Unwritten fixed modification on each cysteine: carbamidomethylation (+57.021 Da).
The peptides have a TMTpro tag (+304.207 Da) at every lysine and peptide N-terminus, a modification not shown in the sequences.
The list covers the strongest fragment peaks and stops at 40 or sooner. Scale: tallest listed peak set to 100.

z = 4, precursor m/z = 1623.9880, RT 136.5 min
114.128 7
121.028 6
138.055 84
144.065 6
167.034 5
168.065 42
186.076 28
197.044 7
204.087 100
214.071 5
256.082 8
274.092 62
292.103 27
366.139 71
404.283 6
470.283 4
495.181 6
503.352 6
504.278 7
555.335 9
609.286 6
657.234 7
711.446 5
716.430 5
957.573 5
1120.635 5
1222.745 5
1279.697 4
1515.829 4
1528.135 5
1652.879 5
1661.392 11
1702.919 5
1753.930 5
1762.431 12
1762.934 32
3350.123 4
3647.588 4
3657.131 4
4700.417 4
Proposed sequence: not identified
Measured neutral mass: 6491.923 Da

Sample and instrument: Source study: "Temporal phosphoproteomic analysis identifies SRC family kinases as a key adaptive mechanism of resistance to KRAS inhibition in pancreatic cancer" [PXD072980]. The sample originates from Homo sapiens. For digestion, trypsin was used. The mass spectrometer used was Orbitrap Exploris 480, with HCD as the fragmentation method.